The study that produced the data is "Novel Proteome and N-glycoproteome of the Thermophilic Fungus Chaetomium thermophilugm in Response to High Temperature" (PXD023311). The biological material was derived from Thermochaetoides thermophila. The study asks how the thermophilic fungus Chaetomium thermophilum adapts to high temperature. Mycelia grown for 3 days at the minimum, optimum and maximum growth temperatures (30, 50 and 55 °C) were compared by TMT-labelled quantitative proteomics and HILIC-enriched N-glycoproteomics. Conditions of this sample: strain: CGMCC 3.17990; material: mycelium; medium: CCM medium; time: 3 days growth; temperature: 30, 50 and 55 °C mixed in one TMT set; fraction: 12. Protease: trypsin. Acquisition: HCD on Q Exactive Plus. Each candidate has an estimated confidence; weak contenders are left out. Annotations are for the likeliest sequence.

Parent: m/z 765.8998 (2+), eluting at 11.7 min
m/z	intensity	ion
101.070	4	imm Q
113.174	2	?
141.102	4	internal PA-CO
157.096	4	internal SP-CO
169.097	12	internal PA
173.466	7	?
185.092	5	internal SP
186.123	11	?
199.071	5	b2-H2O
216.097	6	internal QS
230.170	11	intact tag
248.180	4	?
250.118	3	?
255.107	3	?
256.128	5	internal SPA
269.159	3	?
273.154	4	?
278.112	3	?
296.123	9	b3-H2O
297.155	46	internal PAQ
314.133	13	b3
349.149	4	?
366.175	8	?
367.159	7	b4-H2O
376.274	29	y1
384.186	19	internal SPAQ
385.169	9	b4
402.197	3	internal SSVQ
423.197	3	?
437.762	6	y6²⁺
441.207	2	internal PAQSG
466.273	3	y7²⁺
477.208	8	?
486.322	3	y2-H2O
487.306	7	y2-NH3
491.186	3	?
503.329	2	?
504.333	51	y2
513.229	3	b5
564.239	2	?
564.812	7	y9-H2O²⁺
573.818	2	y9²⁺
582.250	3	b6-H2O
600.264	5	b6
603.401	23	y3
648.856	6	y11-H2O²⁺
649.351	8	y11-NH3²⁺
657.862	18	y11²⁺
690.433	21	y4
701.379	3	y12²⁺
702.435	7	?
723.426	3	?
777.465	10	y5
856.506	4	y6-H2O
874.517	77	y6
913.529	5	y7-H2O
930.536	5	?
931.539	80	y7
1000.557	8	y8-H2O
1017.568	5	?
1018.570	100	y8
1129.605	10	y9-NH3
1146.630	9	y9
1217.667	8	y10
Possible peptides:
1. (+42.01)-SSPAQSGPSSVQK(+229.16) (99%)
Theoretical neutral mass: 1529.7888 Da; Mass error: -2.5 ppm; Bond coverage: 12 of 12; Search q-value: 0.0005; Taxon: Chaetomium thermophilum; Residues whose order the peaks leave open: none